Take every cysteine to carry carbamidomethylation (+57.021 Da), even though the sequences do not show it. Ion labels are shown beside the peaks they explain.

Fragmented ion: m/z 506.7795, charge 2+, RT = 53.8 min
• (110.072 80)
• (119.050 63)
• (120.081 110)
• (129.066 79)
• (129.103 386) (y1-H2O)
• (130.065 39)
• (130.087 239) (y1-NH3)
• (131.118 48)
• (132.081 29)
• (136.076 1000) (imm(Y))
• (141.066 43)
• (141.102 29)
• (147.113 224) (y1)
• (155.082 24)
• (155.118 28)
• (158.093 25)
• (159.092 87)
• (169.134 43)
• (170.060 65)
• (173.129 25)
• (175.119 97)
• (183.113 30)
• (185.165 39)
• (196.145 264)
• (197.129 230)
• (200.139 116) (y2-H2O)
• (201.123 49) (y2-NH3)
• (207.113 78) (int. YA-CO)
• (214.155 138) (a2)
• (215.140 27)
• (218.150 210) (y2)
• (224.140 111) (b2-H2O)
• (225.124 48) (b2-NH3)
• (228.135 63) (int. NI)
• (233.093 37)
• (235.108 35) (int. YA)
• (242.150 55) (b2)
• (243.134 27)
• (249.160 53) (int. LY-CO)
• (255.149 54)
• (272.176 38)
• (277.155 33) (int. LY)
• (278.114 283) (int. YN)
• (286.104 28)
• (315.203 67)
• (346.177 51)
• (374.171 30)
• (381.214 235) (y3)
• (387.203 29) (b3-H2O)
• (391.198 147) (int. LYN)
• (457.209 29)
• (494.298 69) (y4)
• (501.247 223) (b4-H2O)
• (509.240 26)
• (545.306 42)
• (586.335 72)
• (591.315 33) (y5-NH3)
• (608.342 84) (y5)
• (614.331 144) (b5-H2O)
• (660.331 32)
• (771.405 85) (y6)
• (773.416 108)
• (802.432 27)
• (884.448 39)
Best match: QLYNIYAK
Chance of being right: 0.99
Could also be: nothing close
Modified residues: none
Monoisotopic mass: 1011.5389 Da
Share of listed intensity explained: 65%
Bonds covered: 6 of 7
Protein match: ATP-dependent Clp protease proteolytic subunit, mitochondrial (Clpp, O88696)
Neutral mass: 1011.544 Da

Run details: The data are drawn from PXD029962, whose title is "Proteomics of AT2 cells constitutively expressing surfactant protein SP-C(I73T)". Species: Mus musculus. Experimental condition: strain: C57BL/6J; material: isolated lung alveolar type 2 cells; genotype: wild type (WT/CreERT). The sample was digested using trypsin. Which instrument and fragmentation? Q Exactive HF and HCD.